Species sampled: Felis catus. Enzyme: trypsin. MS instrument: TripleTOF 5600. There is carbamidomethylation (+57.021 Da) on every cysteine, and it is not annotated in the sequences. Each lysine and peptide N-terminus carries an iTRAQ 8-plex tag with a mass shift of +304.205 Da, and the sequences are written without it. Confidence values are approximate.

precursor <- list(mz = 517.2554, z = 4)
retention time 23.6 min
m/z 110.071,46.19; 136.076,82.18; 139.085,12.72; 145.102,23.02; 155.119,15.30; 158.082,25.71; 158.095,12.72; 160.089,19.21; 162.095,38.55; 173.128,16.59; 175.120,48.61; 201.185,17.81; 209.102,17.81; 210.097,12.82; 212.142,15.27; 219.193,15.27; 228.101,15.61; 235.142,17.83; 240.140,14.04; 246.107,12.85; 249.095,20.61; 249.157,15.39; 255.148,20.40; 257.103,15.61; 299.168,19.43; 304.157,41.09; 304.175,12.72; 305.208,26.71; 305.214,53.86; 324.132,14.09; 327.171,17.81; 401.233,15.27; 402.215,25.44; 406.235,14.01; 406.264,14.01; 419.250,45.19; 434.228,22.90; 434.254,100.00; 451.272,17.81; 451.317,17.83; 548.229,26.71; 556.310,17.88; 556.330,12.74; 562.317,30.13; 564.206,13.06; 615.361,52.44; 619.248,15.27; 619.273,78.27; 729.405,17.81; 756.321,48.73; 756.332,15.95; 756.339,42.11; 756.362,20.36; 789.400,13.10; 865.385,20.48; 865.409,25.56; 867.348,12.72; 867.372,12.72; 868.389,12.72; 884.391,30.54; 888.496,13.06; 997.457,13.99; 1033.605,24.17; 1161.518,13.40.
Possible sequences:
  EQSGTVYLQHADEER 99%
Modified residues: only the fixed ones
Formula: C80[13C]7H136N25[15N]O32
Cleavages seen: 9 of 14
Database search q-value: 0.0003
Protein match: Nucleoporin NSP1-like C-terminal domain-containing protein (NUP62, A0ABI7Z3C0)
Precursor neutral mass: 2064.992 Da
Peak annotations: y1 175.120, y2 304.157, y4 548.229, y5 619.273, y6 756.332, y7 884.391, y8 997.457, b1 434.254, b2 562.317, y1-NH3 158.095, y7-NH3 867.348, b5-H2O 789.400, a1 406.264, HAD internal 324.132, H immonium 110.071, Y immonium 136.076, intact tag 305.214